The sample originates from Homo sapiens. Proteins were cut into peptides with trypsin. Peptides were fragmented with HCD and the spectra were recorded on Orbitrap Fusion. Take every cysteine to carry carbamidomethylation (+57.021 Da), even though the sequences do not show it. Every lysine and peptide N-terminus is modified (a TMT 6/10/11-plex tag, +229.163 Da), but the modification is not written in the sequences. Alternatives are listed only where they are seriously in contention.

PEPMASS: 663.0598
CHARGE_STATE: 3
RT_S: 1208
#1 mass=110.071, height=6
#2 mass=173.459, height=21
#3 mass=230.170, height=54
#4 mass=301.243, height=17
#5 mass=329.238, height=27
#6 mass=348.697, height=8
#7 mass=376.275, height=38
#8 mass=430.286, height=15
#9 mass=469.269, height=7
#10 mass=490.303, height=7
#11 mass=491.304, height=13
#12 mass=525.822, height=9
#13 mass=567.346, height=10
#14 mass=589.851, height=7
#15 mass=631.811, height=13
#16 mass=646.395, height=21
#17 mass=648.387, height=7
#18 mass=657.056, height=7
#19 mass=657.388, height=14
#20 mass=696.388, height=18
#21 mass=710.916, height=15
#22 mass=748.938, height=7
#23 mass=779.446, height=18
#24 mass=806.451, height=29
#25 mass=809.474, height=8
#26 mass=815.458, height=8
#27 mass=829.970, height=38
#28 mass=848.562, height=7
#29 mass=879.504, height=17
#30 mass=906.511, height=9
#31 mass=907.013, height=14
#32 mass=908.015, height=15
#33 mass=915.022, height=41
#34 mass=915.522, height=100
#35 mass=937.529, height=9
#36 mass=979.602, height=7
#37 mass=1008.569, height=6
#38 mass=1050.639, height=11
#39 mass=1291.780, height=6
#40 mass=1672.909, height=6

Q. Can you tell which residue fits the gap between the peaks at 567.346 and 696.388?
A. The gap equals 129.042 and corresponds to glutamate (E), which has a residue mass of 129.043.

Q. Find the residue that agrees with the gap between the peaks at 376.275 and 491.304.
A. The gap comes to 115.029. The residue that fits is aspartate (D), residue mass 115.027.

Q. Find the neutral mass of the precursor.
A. 1986.158 Da, the result of (m/z minus 1.00728) times 3.

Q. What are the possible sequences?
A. VTHELQAMKDK [high, 99%]

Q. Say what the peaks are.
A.
m/z 110.071: Imm-H
m/z 230.170: tag ion
m/z 301.243: a1
m/z 329.238: b1
m/z 348.697: b4^2
m/z 376.275: y1
m/z 430.286: b2
m/z 469.269: b6^2
m/z 490.303: y4^2
m/z 491.304: y2
m/z 525.822: y5^2
m/z 567.346: b3
m/z 589.851: y6^2
m/z 646.395: y7^2
m/z 657.056: precursor-H2O^3
m/z 657.388: precursor-NH3^3
m/z 696.388: b4
m/z 710.916: y8^2
m/z 748.938: b9^2
m/z 779.446: y9^2
m/z 806.451: b10^2
m/z 809.474: b5
m/z 829.970: y10^2
m/z 848.562: y3
m/z 937.529: b6
m/z 979.602: y4
m/z 1008.569: b7
m/z 1050.639: y5
m/z 1291.780: y7

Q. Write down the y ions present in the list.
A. y1, y2, y3, y4, y5, y6, y7, y8, y9 and y10.